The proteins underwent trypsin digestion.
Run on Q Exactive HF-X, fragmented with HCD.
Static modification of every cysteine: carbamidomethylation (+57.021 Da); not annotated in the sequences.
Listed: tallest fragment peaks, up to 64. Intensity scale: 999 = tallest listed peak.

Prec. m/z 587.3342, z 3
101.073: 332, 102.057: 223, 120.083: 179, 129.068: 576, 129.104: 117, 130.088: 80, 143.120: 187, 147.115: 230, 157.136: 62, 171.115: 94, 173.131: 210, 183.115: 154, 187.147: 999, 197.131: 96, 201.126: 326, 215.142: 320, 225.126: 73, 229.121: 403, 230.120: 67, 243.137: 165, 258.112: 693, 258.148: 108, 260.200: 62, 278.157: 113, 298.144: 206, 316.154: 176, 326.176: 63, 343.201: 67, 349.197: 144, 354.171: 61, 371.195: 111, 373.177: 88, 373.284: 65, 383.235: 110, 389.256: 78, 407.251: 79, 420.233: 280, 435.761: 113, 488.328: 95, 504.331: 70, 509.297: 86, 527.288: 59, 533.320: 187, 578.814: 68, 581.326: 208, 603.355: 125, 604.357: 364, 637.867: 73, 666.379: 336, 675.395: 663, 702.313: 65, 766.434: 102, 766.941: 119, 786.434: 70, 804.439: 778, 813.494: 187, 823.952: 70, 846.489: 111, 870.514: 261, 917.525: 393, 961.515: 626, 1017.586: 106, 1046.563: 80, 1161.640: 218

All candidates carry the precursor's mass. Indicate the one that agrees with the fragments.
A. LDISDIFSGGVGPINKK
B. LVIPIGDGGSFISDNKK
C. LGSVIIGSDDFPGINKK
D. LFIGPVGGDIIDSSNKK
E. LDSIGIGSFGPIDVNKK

LDSIGIGSFGPIDVNKK, listed as E. b and y ions that find a matching peak: 6 for A, 3 for B, 5 for C, 3 for D and 18 for E.

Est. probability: 99%
Assigned peaks:
- y1, 147.115
- y3, 389.256
- y4, 488.328
- y5, 603.355
- y7, 813.494
- y7²⁺, 407.251
- y8, 870.514
- y8²⁺, 435.761
- y9, 1017.586
- y9²⁺, 509.297
- y11, 1161.640
- y11²⁺, 581.326
- y12²⁺, 637.867
- y13²⁺, 666.379
- y15²⁺, 766.434
- y16²⁺, 823.952
- b2, 229.121
- b3, 316.154
- y1-H2O, 129.104
- y1-NH3, 130.088
- b3-H2O, 298.144
- a2, 201.126
- internal-SIG, 258.148
- internal-PID, 326.176
- internal-DSIG, 373.177
- imm F, 120.083
- y15²⁺+i, 766.941
Likely co-fragmented peptide: GAELEAAIAAMK [z=2] - b2 129.068, b3 258.112, y2 278.157, y3 349.197, b4 371.195, y4 420.233, y5 533.320, y6 604.357, y7 675.395, y8 804.439, y9 917.525, y10 1046.563